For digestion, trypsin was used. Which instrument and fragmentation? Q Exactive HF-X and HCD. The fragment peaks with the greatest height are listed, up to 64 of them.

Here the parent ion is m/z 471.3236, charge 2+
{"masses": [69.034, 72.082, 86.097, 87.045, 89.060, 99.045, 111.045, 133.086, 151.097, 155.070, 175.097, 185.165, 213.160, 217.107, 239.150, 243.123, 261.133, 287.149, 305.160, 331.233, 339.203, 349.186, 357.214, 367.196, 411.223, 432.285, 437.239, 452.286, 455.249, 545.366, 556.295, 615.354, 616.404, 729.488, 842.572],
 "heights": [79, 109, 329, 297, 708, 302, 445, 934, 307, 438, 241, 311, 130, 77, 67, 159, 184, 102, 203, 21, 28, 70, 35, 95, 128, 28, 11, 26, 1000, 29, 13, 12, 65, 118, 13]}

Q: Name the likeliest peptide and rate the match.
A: VIIALTAIK (prob. 0.99)

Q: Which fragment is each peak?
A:
* 86.097 = imm. L/I
* 185.165 = a2+
* 213.160 = b2+
* 729.488 = y7+
* 72.082 = imm. V
* 616.404 = y6+
* 545.366 = y5+
* 432.285 = y4+
* 331.233 = y3+
* 842.572 = y8+

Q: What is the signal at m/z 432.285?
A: At m/z 432.285: y4+, corresponding to the last 4 residues (TAIK), charge 1+.

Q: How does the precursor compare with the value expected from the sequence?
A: Compared with the calculated m/z (471.3233), the error amounts to +0.6 ppm.

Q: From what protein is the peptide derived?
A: 40S ribosomal protein S18, putative (PF3D7_1126200, Q8IIA2), residues 28 to 36.